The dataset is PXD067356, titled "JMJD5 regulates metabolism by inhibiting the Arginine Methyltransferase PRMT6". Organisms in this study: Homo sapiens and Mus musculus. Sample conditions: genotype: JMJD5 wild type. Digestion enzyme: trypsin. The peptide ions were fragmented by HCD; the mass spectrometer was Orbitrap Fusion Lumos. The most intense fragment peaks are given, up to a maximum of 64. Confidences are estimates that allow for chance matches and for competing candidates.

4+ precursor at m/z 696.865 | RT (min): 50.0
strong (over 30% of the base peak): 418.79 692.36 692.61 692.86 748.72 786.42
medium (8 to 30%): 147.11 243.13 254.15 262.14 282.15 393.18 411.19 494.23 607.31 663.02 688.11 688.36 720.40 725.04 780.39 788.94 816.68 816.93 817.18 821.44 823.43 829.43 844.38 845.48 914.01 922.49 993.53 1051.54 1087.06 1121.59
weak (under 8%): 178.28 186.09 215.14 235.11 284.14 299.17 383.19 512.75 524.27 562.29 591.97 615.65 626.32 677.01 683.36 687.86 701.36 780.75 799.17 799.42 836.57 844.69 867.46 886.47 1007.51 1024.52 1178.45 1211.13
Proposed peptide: QGLELAADC[Carbamidomethyl]HLSRIVQATTLLTMDK
Assignment confidence: 99%
Other possibilities: nothing close
Mods: carbamidomethylation on C9; Neutral mass: 2783.431 Da; Residues whose order the peaks leave open: Q1-G2, S12-V15
Fragment assignments: y1 (147.11), y2 (262.14), y3 (393.18), y4 (494.23), y5 (607.31), y6 (720.40), y7 (821.44), y8 (922.49), y9 (993.53), y10 (1121.59), y14^2 (788.94), y15^2 (845.48), y16^2 (914.01), y17^3 (663.02), y18^2 (1051.54), y18^3 (701.36), y19^2 (1087.06), y19^3 (725.04), y20^3 (748.72), y21^3 (786.42), y22^3 (829.43), b2 (186.09), b3 (299.17), b3-NH3 (282.15), b4-NH3 (411.19), b5-NH3 (524.27), b8-H2O (780.39), b15-H2O^2 (823.43), b19-NH3^2 (1024.52), parent-H2O^4 (692.36), parent-NH3^4 (692.61), int. TL (215.14), int. LE (243.13), parent-NH3^4 iso1 (692.86)